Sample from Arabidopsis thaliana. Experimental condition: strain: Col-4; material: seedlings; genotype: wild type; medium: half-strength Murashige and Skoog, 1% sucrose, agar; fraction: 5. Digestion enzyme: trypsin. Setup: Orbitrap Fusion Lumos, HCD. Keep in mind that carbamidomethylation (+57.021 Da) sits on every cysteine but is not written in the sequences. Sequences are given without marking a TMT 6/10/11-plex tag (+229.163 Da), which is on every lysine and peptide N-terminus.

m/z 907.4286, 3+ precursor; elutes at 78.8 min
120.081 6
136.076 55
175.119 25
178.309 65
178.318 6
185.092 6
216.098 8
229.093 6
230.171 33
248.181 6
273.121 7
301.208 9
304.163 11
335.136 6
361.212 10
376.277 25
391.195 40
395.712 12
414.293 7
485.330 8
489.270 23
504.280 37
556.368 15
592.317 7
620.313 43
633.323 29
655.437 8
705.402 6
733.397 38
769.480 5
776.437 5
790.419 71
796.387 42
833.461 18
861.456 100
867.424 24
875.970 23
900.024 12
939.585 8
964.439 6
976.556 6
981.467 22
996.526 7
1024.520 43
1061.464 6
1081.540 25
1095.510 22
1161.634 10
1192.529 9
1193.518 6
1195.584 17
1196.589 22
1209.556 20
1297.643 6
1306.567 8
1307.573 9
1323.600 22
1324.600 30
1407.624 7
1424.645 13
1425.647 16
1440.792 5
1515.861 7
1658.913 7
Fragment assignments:
175.12 y1+
304.16 y2+
391.20 y3+
504.28 y4+
633.32 y5+
796.39 y6+
867.42 y7+
981.47 y8+
1095.51 y9+
1209.56 y10+
1323.60 y11+
1424.65 y12+
361.21 b1+
489.27 b2+
620.31 b3+
733.40 b4+
790.42 b5+
861.46 b6+
1024.52 b7+
1081.54 b8+
1195.58 b9+
964.44 y8-NH3+
1192.53 y10-NH3+
1306.57 y11-NH3+
1407.62 y12-NH3+
592.32 a3+
705.40 a4+
833.46 a6+
996.53 a7+
216.10 NT internal
229.09 NN internal
273.12 GNT internal
335.14 YGN internal
136.08 Y immonium
230.17 whole tag
1196.59 b9+ iso1
1307.57 y11-NH3+ iso1
1324.60 y11+ iso1
1425.65 y12+ iso1
Possible sequences:
#1 MQMLGAYGNTTNNNNAYELSER, probability 99%
Precursor error: +3.9 ppm
Intensity explained: 77%
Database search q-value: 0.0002